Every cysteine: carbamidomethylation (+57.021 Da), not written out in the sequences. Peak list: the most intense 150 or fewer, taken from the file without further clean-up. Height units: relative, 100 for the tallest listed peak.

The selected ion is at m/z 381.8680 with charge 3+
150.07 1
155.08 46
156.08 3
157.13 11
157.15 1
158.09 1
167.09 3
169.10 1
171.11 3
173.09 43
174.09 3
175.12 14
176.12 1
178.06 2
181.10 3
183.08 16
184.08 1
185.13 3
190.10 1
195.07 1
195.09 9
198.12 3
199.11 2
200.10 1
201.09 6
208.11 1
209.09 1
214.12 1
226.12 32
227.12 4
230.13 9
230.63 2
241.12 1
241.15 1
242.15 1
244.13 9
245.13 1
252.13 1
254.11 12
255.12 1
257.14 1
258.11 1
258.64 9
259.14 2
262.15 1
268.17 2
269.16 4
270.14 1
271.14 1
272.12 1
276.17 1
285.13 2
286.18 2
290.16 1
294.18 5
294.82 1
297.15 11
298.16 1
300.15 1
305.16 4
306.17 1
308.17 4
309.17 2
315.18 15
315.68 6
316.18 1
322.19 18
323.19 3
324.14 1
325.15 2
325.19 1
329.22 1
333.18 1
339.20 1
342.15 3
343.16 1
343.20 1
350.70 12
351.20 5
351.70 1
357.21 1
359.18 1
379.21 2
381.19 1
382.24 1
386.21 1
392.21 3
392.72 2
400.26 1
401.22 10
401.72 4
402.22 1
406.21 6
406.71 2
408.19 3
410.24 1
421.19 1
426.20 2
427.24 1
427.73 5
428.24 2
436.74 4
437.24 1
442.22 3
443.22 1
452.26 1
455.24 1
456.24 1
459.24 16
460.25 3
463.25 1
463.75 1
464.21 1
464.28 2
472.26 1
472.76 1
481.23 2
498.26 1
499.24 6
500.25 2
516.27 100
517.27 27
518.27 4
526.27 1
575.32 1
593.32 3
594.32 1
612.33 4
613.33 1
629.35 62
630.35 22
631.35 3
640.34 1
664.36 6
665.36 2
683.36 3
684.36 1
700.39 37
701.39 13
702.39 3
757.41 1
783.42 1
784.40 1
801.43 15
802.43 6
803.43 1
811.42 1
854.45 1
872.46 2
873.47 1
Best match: EAAATALGHFR (99%)
Elemental formula: C50H78N16O15
Theoretical neutral mass: 1142.5833 Da
Precursor error: -0.9 ppm
Intensity explained: 78%
Bond coverage: 9 of 10
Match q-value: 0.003
Measured neutral mass: 1142.582 Da
Order taken from the database: E1-A2
Fragment matches: 157.13 internal-AL-CO, 158.09 y1-NH3, 167.09 internal-GH-CO, 171.11 internal-LG, 173.09 a2, 174.09 a2 13C, 175.12 y1, 176.12 y1 13C, 183.08 b2-H2O, 184.08 b2-H2O 13C, 185.13 internal-AL, 195.09 internal-GH, 201.09 b2, 214.12 internal-AAA, 230.13 y3 2+, 230.63 y3 2+ 13C, 242.15 internal-ALG, 244.13 a3, 245.13 a3 13C, 254.11 b3-H2O, 255.12 b3-H2O 13C, 257.14 internal-HF-CO, 258.64 y4 2+, 259.14 y4 2+ 13C, 268.17 internal-TAL-H2O, 272.12 b3, 285.13 internal-HF, 286.18 internal-TAL, 305.16 y2-NH3, 308.17 internal-LGH, 309.17 internal-LGH 13C, 315.18 y5 2+, 315.68 y5 2+ 13C, 316.18 y5 2+ 13C2, 322.19 y2, 323.19 y2 13C, 325.15 b4-H2O, 342.15 internal-GHF, 343.16 internal-GHF 13C, 343.20 internal-TALG, 350.70 y6 2+, 351.20 y6 2+ 13C, 351.70 y6 2+ 13C2, 357.21 internal-ATAL, 379.21 internal-ALGH, 392.21 y7-H2O 2+, 392.72 y7-H2O 2+ 13C, 401.22 y7 2+, 401.72 y7 2+ 13C, 402.22 y7 2+ 13C2, 426.20 b5-H2O, 427.73 y8-H2O 2+, 428.24 y8-H2O 2+ 13C, 436.74 y8 2+, 437.24 y8 2+ 13C, 442.22 y3-NH3, 443.22 y3-NH3 13C, 455.24 internal-LGHF, 459.24 y3, 460.25 y3 13C, 463.25 y9-H2O 2+, 463.75 y9-H2O 2+ 13C, 472.26 y9 2+, 472.76 y9 2+ 13C, 499.24 y4-NH3, 500.25 y4-NH3 13C, 516.27 y4, 517.27 y4 13C, 518.27 y4 13C2, 612.33 y5-NH3, 613.33 y5-NH3 13C, 629.35 y5, 630.35 y5 13C, 631.35 y5 13C2, 683.36 y6-NH3, 684.36 y6-NH3 13C, 700.39 y6, 701.39 y6 13C, 702.39 y6 13C2, 783.42 y7-H2O, 784.40 y7-NH3, 801.43 y7, 802.43 y7 13C, 803.43 y7 13C2, 872.46 y8, 873.47 y8 13C

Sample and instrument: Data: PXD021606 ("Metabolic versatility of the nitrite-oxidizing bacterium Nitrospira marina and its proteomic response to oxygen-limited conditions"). The sample was taken from Nitrospira marina Nb-295. Conditions of this sample: strain: Nb-295; material: cells. Enzymatic digestion was performed using trypsin. The instrument in this experiment was Q Exactive.